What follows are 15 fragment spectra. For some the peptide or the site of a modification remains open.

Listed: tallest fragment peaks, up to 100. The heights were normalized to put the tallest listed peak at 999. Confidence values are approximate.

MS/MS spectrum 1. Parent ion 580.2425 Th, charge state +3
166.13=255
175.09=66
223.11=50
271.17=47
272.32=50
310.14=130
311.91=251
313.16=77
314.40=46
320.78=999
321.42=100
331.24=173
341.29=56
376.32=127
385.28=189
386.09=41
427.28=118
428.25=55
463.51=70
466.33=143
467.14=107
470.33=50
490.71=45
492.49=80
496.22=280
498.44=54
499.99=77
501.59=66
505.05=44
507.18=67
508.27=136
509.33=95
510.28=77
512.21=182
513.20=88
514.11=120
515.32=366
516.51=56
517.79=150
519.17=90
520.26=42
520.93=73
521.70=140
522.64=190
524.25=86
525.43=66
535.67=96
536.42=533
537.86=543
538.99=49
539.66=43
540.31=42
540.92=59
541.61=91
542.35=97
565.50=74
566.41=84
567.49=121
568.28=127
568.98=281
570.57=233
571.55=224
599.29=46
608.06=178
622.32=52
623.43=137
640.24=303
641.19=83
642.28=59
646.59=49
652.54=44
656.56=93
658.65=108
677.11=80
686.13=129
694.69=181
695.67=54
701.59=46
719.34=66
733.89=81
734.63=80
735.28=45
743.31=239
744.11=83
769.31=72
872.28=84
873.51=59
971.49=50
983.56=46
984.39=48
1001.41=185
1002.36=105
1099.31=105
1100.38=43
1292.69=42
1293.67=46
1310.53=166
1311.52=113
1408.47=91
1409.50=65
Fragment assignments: [(175.09, "y(1)"), (331.24, "y(2)"), (166.13, "y(2)++"), (769.31, "y(6)"), (385.28, "y(6)++"), (521.70, "y(9)++"), (608.06, "y(11)++"), (734.63, "y(13)++"), (271.17, "b(2)"), (1099.31, "b(10)"), (1293.67, "b(12)"), (1408.47, "b(13)"), (536.42, "y(14)-H2O+++"), (427.28, "b(4)-H3PO4"), (507.18, "b(4)-H2O"), (743.31, "b(8)-H3PO4"), (872.28, "b(9)-H3PO4"), (1001.41, "b(10)-H3PO4"), (501.59, "b(10)-H3PO4++"), (1310.53, "b(13)-H3PO4"), (733.89, "b(14)-H3PO4++"), (320.78, "b(5)++ or y(5)++"), (542.35, "b(5)-H3PO4 or y(14)+++"), (640.24, "b(5) or y(5)"), (1002.36, "b(10)-H3PO4 isotope"), (1100.38, "b(10) isotope"), (1311.52, "b(13)-H3PO4 isotope"), (1409.50, "b(13) isotope")]
Candidate peptides:
1) NRSS(ph)DGGSEEPPDRR 90%
2) NRS(ph)SDGGSEEPPDRR 10%
Positional isomers that this scan does not fully resolve.

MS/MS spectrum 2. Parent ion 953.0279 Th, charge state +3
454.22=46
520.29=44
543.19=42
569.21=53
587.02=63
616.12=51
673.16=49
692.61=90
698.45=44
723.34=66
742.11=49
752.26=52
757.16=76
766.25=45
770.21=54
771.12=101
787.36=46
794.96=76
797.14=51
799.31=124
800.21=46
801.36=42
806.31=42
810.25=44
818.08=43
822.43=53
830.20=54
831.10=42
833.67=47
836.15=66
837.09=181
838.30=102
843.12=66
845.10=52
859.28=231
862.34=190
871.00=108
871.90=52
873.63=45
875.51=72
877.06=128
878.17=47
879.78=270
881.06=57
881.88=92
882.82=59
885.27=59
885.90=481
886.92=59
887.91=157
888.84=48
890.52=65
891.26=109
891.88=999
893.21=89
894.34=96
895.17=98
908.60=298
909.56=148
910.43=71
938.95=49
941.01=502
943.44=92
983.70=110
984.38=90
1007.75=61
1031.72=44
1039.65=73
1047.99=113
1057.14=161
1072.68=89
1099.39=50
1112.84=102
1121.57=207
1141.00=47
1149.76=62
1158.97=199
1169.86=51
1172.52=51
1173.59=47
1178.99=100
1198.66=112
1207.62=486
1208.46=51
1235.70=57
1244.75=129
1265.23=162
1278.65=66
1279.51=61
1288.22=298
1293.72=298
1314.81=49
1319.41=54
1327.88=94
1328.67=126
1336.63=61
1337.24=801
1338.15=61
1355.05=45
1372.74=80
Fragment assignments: [(454.22, "y(4)"), (569.21, "y(5)"), (698.45, "y(6)"), (799.31, "y(7)"), (1172.52, "y(10)"), (806.31, "y(13)++"), (871.00, "y(14)++"), (1057.14, "y(17)++"), (1121.57, "y(18)++"), (1178.99, "y(19)++"), (1207.62, "y(20)++"), (1265.23, "y(21)++"), (1293.72, "y(22)++"), (1337.24, "y(23)++"), (1372.74, "y(24)++"), (616.12, "b(7)"), (943.44, "y(16)-H3PO4++"), (1047.99, "y(17)-H2O++"), (1072.68, "y(18)-H3PO4++"), (1198.66, "y(20)-H2O++"), (1244.75, "y(22)-H3PO4++"), (1288.22, "y(23)-H3PO4++"), (885.90, "y(23)-H2O+++"), (984.38, "b(10)-H2O"), (1099.39, "b(11)-H2O"), (1278.65, "b(23)-H3PO4++"), (891.88, "y(23)+++ or b(16)-H2O++"), (1327.88, "b(23)++ or y(23)-H2O++"), (800.21, "y(7) isotope"), (1173.59, "y(10) isotope")]
Candidate peptides:
1) LASGDGDEEQDEET(ph)EDEETEDHLGK 90%
2) LASGDGDEEQDEETEDEET(ph)EDHLGK 10%
Positional isomers that this scan does not fully resolve.

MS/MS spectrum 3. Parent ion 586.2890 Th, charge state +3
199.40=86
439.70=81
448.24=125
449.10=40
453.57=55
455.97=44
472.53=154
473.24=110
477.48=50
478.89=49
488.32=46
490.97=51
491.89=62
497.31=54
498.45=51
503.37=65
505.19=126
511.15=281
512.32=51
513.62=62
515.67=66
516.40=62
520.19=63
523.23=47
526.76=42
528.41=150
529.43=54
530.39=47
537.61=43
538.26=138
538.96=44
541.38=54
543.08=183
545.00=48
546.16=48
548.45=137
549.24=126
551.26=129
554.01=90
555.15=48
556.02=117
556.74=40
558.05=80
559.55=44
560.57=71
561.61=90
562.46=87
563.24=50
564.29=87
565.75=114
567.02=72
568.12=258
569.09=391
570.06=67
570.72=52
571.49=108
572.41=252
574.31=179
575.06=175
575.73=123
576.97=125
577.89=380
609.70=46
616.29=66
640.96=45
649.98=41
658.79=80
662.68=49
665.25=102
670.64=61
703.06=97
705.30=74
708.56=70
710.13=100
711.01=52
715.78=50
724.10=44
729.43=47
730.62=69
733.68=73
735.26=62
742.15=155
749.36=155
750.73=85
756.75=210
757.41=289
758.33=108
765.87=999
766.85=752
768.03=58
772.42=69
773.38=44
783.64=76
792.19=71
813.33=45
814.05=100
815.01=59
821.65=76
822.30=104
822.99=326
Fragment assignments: [(505.19, "b(4)"), (749.36, "b(7)-H3PO4 or y(6)-NH3"), (554.01, "prec-H3PO4+++")]
Candidate peptides:
1) VTHS(ph)VGWSGEHIIVR 45%
2) VT(ph)HSVGWSGEHIIVR 45%
3) VTHSVGWS(ph)GEHIIVR 5%
Positional isomers that this scan does not fully resolve.

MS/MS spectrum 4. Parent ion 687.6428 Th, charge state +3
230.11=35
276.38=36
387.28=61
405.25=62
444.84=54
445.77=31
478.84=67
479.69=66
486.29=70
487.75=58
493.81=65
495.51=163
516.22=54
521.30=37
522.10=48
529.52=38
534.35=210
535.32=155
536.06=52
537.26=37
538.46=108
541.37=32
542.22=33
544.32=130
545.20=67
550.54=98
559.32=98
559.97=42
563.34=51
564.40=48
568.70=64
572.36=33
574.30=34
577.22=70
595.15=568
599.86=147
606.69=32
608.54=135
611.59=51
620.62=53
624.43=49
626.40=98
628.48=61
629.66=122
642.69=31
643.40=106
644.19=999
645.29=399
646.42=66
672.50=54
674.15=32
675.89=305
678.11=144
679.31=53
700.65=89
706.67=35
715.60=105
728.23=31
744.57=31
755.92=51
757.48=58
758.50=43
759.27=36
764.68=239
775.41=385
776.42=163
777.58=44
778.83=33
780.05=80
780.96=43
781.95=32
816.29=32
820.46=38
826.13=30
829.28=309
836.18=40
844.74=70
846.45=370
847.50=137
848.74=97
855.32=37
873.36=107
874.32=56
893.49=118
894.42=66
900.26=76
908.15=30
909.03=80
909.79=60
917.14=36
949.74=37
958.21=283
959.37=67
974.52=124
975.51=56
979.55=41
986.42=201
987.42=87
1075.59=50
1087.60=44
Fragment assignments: [(405.25, "y(3)"), (534.35, "y(4)"), (775.41, "y(6)"), (846.45, "y(7)"), (974.52, "y(8)"), (487.75, "y(8)++"), (1075.59, "y(9)"), (538.46, "y(9)++"), (574.30, "b(4)"), (873.36, "b(7)"), (986.42, "b(8)"), (544.32, "b(9)++"), (608.54, "b(10)++"), (764.68, "b(13)++"), (829.28, "b(14)++"), (893.49, "b(15)++"), (958.21, "b(16)++"), (516.22, "y(4)-H2O"), (563.34, "b(5)-H3PO4"), (855.32, "b(7)-H2O"), (444.84, "b(8)-H3PO4++"), (495.51, "b(9)-H3PO4++"), (559.32, "b(10)-H3PO4++"), (715.60, "b(13)-H3PO4++"), (780.05, "b(14)-H3PO4++"), (909.03, "b(16)-H3PO4++"), (595.15, "y(10)++ or b(11)-H3PO4++"), (644.19, "b(11)++ or b(5)-NH3"), (700.65, "b(12)++ or y(12)++"), (776.42, "y(6) isotope"), (847.50, "y(7) isotope"), (874.32, "b(7) isotope"), (975.51, "y(8) isotope"), (987.42, "b(8) isotope")]
Candidate peptides:
1) RS(ph)YSSPDITQALQEEEK 50%
2) RSYS(ph)SPDITQALQEEEK 35%
3) RSYSS(ph)PDITQALQEEEK 15%
Positional isomers that this scan does not fully resolve.

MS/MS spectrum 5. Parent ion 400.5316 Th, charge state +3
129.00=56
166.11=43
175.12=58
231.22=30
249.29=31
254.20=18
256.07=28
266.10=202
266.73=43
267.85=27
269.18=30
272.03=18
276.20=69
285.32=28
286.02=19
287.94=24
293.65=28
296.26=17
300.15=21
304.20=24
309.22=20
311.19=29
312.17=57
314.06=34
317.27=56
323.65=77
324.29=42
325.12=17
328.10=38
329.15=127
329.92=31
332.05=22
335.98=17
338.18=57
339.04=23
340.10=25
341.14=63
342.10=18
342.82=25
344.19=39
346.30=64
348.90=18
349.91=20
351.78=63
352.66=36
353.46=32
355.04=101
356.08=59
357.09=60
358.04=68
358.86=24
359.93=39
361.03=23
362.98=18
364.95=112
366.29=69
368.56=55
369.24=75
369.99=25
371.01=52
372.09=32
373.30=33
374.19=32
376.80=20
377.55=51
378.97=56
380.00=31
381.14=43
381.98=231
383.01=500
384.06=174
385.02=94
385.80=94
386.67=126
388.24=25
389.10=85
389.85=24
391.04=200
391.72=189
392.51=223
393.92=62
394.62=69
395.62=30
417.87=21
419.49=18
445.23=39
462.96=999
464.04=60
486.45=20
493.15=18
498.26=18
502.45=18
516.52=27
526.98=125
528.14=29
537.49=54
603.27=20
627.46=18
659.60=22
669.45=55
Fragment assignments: [(175.12, "y(1)"), (373.30, "y(3)"), (526.98, "y(8)++"), (462.96, "y(7)++ or b(7)++")]
Candidate peptides:
1) FKQLET(ph)PTR 90%

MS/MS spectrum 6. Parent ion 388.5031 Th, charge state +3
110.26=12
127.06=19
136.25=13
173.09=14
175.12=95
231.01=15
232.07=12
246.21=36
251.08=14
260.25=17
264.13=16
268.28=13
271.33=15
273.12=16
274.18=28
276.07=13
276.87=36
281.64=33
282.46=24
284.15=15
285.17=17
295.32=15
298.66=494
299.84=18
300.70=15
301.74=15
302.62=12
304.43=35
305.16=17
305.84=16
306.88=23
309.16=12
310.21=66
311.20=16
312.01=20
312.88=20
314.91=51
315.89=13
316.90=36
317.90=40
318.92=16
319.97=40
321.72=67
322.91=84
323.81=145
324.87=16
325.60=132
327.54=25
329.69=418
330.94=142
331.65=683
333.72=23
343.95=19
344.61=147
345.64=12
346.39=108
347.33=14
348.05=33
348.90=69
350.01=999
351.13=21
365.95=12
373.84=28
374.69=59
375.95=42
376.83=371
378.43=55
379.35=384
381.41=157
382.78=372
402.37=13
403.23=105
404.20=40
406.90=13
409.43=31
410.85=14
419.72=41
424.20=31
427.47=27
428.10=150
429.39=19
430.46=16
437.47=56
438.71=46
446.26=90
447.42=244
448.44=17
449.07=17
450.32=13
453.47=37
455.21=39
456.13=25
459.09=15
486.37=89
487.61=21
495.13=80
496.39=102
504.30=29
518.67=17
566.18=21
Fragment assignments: [(175.12, "y(1)"), (403.23, "y(3)"), (428.10, "y(6)++"), (496.39, "y(7)++"), (310.21, "b(3)"), (424.20, "b(4)"), (381.41, "b(6)++"), (495.13, "b(8)++"), (447.42, "y(7)-H3PO4++"), (446.26, "b(8)-H3PO4++"), (486.37, "b(8)-H2O++ or y(4)-H3PO4"), (382.78, "prec-H2O+++"), (404.20, "y(3) isotope")]
Candidate peptides:
1) GDHNRT(ph)LDR 99%

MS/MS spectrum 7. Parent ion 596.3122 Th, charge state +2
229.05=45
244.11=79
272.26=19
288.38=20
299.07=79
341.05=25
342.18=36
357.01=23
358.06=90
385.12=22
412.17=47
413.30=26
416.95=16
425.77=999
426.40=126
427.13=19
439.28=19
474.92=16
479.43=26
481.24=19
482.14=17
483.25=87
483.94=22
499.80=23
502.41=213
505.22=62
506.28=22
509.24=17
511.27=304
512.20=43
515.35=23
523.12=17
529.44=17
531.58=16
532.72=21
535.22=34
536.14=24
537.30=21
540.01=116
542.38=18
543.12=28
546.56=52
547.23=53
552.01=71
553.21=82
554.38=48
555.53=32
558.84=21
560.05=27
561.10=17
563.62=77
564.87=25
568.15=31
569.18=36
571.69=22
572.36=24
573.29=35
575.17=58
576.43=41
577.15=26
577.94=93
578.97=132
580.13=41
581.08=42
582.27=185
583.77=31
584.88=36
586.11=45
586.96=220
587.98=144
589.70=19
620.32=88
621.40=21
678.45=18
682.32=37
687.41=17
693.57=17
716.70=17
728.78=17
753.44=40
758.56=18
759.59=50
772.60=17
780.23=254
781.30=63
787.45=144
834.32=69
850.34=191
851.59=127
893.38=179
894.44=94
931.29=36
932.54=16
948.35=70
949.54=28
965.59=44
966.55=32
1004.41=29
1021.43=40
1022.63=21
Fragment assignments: [(780.23, "y(6)"), (426.40, "y(7)++"), (948.35, "y(8)"), (341.05, "b(3)"), (412.17, "b(4)"), (540.01, "b(5)"), (682.32, "y(6)-H3PO4"), (753.44, "y(7)-H3PO4"), (834.32, "y(7)-NH3"), (850.34, "y(8)-H3PO4"), (425.77, "y(8)-H3PO4++"), (483.25, "y(9)-H3PO4++"), (620.32, "b(6)-NH3"), (586.96, "prec-H2O++"), (621.40, "b(6)-NH3 isotope"), (781.30, "y(6) isotope"), (949.54, "y(8) isotope")]
Candidate peptides:
1) KDPAKPT(ph)INK 99%

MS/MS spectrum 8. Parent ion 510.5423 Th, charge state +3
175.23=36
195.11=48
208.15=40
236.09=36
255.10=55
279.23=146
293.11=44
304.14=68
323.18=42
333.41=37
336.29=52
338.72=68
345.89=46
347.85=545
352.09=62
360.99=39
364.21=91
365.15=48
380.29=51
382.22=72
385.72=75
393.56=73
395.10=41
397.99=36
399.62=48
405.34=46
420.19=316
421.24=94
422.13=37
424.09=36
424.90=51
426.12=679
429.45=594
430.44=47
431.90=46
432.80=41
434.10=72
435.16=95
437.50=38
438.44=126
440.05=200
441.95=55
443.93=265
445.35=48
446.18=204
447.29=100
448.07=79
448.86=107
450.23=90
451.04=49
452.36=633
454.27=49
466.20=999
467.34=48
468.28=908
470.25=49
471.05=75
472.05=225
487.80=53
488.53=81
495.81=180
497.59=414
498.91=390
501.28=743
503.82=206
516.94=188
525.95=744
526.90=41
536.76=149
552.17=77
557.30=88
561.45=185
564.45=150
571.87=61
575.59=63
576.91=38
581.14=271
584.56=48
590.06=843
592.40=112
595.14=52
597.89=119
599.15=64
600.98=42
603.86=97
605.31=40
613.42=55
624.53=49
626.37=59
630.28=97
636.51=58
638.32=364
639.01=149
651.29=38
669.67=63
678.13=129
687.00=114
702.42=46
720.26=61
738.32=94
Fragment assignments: [(420.19, "y(4)"), (557.30, "y(5)"), (279.23, "y(5)++"), (347.85, "y(6)++"), (448.86, "y(8)++"), (497.59, "y(9)++"), (525.95, "y(10)++"), (561.45, "y(11)++"), (590.06, "y(12)++"), (638.32, "y(13)++"), (426.12, "y(13)+++"), (255.10, "b(2)"), (678.13, "b(14)++"), (382.22, "b(5)-H3PO4"), (738.32, "b(9)-H3PO4"), (438.44, "b(10)-H3PO4++"), (421.24, "y(4) isotope")]
Candidate peptides:
1) SS(ph)PGAGPSDHHSASR 70%
2) S(ph)SPGAGPSDHHSASR 30%
Positional isomers that this scan does not fully resolve.

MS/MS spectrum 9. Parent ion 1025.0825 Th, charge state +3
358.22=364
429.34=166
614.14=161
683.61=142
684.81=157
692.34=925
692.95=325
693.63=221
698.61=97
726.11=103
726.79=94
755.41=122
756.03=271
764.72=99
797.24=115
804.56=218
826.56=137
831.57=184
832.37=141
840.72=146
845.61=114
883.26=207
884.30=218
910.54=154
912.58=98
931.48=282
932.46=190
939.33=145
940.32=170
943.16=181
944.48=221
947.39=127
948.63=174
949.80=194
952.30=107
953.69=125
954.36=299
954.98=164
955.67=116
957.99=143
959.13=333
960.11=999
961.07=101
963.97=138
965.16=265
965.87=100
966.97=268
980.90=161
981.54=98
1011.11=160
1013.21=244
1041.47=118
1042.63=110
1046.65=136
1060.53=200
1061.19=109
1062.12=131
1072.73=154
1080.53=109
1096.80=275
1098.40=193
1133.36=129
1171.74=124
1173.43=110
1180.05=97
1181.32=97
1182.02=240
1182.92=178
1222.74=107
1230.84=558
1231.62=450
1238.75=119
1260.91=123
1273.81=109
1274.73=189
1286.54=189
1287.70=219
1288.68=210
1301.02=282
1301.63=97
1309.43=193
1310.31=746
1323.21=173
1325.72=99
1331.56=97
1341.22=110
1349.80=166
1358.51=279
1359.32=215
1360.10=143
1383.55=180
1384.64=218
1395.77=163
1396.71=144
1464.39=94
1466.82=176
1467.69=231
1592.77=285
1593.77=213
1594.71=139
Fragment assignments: [(358.22, "y(3)"), (429.34, "y(4)"), (931.48, "y(10)"), (1286.54, "y(13)"), (1383.55, "y(14)"), (692.34, "y(14)++"), (804.56, "y(16)++"), (1182.02, "y(25)++"), (1230.84, "y(26)++"), (614.14, "b(5)"), (883.26, "b(8)"), (954.36, "b(9)"), (1041.47, "b(10)"), (1098.40, "b(11)"), (943.16, "b(19)++"), (1323.21, "b(27)++"), (684.81, "b(15)-H3PO4++"), (845.61, "b(18)-H3PO4++ or b(17)++"), (1060.53, "y(11) or y(22)++"), (1238.75, "b(26)-H3PO4++ or y(27)-H3PO4++"), (1287.70, "y(27)++ or b(26)++"), (1358.51, "b(28)++ or b(29)-H3PO4++"), (1395.77, "y(29)-H3PO4++ or b(14)"), (932.46, "y(10) isotope")]
Candidate peptides:
1) KGS(ph)FNPGDASGPEAAGS(ph)PPEEGGTSEAAPNK 95%

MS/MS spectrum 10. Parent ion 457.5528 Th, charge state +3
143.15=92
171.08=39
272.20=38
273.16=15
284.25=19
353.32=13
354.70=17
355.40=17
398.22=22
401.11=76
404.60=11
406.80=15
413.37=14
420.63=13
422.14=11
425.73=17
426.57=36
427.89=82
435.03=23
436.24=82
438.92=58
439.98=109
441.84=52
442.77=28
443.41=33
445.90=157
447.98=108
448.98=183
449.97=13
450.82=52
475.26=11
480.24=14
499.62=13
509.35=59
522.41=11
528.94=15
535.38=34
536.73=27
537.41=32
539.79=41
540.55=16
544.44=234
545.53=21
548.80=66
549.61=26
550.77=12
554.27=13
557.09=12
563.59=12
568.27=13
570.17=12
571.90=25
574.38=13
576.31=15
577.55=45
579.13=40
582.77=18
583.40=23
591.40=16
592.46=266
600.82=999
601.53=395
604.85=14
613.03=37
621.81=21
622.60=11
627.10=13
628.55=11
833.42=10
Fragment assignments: [(447.98, "y(4)"), (544.44, "y(9)++"), (613.03, "b(11)++"), (438.92, "y(8)-H3PO4++"), (601.53, "y(11)-H3PO4++")]
Candidate peptides:
1) AIVLETS(ph)ESDVK 45%
2) AIVLET(ph)SESDVK 20%
Positional isomers that this scan does not fully resolve.

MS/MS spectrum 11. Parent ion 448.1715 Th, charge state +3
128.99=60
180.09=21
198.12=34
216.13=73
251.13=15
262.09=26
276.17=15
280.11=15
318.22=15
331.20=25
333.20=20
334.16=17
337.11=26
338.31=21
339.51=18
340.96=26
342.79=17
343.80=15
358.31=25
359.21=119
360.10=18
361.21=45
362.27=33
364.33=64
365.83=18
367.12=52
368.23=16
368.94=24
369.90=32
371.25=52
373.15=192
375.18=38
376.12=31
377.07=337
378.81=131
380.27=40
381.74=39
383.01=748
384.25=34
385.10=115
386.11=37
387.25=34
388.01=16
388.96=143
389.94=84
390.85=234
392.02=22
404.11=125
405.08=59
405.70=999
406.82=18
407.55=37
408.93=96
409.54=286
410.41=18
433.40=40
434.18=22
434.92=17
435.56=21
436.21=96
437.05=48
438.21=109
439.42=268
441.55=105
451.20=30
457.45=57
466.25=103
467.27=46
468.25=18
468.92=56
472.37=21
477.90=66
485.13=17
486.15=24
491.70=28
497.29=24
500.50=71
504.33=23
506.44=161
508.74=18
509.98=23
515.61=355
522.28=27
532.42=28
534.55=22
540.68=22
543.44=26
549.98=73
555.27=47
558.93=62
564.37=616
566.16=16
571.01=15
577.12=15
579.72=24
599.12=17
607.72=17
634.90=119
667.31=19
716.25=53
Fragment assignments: [(441.55, "b(8)++"), (515.61, "b(9)++"), (216.13, "y(2)-H3PO4"), (198.12, "b(2)-H3PO4"), (466.25, "b(9)-H3PO4++"), (506.44, "b(9)-H2O++")]
Candidate peptides:
1) KS(ph)TDADLAM(ox)S(ph)K 50%
2) KST(ph)DADLAM(ox)S(ph)K 40%
Positional isomers that this scan does not fully resolve.

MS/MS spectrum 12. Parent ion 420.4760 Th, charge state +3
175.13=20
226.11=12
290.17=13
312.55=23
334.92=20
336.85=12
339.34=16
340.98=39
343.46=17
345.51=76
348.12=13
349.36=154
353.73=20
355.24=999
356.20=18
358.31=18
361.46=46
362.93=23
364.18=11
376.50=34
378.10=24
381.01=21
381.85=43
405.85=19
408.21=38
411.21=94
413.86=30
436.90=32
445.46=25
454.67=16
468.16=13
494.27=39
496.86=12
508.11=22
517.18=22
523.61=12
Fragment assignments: none
Candidate peptides: unknown

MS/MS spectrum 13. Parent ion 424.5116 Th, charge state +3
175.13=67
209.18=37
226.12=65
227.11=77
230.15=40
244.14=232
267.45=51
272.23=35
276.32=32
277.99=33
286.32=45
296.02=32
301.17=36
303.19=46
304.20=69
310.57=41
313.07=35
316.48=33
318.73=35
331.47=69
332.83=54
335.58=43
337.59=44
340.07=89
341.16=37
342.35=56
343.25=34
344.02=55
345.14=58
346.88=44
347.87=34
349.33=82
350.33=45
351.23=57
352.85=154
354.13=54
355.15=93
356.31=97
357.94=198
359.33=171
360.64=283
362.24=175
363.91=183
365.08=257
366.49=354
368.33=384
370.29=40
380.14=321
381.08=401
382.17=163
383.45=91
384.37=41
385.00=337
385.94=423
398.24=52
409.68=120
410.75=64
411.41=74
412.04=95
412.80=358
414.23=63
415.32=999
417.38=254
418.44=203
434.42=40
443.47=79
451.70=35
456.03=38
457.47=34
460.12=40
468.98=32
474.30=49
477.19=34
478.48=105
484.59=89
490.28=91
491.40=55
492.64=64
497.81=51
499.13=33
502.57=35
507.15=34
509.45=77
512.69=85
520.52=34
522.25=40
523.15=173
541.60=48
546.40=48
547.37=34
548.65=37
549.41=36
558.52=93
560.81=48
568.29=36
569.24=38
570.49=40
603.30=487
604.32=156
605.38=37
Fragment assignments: [(175.13, "y(1)"), (603.30, "y(5)"), (352.85, "y(6)++"), (604.32, "y(5) isotope")]
Candidate peptides:
1) EC(cam)PT(ph)TRNGTR 60%
2) EC(cam)PTTRNGT(ph)R 20%
3) EC(cam)PTT(ph)RNGTR 15%
Positional isomers that this scan does not fully resolve.

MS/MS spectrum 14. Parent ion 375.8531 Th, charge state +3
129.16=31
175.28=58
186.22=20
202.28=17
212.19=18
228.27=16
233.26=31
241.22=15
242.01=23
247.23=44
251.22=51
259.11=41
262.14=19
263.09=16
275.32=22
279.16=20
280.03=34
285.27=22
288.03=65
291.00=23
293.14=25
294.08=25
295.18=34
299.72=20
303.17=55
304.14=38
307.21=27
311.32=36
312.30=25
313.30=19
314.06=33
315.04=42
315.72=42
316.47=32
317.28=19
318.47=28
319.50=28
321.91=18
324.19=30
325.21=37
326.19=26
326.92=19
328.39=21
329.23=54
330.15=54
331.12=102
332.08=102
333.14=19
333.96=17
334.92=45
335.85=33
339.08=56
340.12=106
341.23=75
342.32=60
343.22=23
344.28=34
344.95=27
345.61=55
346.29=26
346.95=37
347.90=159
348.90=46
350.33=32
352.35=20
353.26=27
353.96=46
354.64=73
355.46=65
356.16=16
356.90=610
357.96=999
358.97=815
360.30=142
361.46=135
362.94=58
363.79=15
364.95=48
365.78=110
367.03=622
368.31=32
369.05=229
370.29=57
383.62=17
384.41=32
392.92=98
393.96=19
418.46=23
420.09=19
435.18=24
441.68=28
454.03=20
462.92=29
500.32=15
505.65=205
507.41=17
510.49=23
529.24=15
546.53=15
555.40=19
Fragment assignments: none
Candidate peptides: unknown

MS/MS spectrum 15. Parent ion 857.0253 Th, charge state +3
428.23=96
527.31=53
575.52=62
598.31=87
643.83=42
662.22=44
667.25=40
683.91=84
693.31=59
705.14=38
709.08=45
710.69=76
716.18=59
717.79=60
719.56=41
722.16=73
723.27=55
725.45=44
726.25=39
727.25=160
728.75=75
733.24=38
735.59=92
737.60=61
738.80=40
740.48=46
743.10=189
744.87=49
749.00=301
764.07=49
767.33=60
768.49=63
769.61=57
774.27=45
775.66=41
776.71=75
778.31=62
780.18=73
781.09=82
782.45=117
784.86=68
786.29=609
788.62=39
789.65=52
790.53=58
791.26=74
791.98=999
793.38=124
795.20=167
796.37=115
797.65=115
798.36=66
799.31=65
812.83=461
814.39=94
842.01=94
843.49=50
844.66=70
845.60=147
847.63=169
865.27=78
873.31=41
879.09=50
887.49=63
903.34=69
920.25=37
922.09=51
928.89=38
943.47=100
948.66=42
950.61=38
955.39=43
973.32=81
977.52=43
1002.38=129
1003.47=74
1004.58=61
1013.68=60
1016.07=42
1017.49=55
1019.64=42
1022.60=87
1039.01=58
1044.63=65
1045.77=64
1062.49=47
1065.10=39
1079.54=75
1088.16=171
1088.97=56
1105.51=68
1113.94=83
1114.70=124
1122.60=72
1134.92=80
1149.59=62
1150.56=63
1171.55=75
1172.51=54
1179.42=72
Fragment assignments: [(428.23, "y(4)"), (527.31, "y(5)"), (598.31, "y(6)"), (727.25, "y(7)"), (1002.38, "y(9)"), (1149.59, "y(10)"), (1088.16, "y(20)++"), (667.25, "b(6)"), (786.29, "y(14)-H2O++"), (749.00, "y(21)-H3PO4+++"), (735.59, "b(14)-H3PO4++"), (973.32, "b(18)-H3PO4++"), (1022.60, "b(19)-H3PO4++"), (795.20, "y(14)++ or y(15)-H3PO4++"), (1003.47, "y(9) isotope")]
Candidate peptides:
1) INS(ph)SGKESPGSS(ph)EFFQEAVSHGK 40%
2) INS(ph)SGKES(ph)PGSSEFFQEAVSHGK 25%
3) INS(ph)SGKESPGS(ph)SEFFQEAVSHGK 20%
Positional isomers that this scan does not fully resolve.

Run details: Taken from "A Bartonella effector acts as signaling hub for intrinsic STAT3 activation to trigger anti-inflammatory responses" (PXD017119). Taxonomy: Mus musculus. Mouse dendritic-like JAWS II cells were induced to express GFP-fused Bartonella henselae effector BepD constructs. Phosphoproteomics was used to identify signaling changes, including STAT3 stimulation. Instrument: LTQ Orbitrap Elite. Fragment tolerance: 0.5 m/z.